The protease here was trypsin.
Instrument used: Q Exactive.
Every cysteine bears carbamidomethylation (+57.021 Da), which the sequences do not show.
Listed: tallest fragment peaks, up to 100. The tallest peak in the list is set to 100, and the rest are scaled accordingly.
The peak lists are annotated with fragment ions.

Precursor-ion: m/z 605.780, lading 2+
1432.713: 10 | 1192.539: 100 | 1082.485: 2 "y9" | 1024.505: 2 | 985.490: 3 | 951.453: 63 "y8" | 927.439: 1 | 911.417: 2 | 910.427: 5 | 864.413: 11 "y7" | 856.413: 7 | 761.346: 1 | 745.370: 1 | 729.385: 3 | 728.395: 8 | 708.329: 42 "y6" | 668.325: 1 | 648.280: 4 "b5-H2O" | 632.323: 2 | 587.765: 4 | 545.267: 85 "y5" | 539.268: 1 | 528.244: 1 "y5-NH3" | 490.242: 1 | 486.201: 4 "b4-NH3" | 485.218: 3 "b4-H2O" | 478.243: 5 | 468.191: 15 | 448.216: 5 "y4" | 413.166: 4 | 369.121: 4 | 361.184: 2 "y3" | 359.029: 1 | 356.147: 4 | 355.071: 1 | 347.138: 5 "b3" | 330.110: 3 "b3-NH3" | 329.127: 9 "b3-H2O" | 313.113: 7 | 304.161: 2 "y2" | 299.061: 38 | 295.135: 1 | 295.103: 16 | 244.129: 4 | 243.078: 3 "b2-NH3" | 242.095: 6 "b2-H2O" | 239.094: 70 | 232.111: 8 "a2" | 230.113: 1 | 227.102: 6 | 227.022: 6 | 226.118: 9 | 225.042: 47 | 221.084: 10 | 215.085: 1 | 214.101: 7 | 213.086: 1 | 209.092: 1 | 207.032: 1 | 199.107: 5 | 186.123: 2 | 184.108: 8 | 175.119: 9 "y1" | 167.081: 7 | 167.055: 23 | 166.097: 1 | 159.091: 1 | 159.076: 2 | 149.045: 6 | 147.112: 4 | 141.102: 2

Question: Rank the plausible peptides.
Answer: QMSK(fo)YPSGER (very likely, 90%)

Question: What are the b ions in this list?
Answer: b3.

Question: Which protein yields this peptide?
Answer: Complement factor H-related protein 1 (CFHR1, Q03591), residues 162 to 171; it is shared, with other genes numbering 1.